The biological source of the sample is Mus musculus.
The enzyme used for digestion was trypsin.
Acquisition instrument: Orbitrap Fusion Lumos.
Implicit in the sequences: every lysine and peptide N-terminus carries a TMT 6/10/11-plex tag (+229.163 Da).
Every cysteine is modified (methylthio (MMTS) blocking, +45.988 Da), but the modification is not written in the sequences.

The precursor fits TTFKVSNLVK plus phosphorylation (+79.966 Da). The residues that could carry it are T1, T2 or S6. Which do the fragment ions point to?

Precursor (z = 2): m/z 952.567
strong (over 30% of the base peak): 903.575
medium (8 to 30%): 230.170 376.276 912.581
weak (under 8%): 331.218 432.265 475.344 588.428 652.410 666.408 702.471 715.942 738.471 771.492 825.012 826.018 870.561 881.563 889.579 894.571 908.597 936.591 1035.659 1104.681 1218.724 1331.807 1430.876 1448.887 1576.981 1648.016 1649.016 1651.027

The modification sits at S6, so the peptide is TTFKVS[Phospho]NLVK. Placement on S6 fits b2 at 432.265, b4 at 936.591 and b5 at 1035.659; placement on T2 does not. The evidence from b1 at 331.218, b4 at 936.591 and b5 at 1035.659 fits S6 and not T1.

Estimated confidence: 99%
Peaks accounted for:
mz,ion
376.28,y1
475.34,y2
588.43,y3
702.47,y4
331.22,b1
432.27,b2
936.59,b4
1035.66,b5
771.49,y5-H3PO4
870.56,y6-H3PO4
738.47,y9-H3PO4++
1104.68,b6-H3PO4
1218.72,b7-H3PO4
1331.81,b8-H3PO4
666.41,b8-H3PO4++
1430.88,b9-H3PO4
715.94,b9-H3PO4++
908.60,a4
903.58,parent-H3PO4++
230.17,tag ion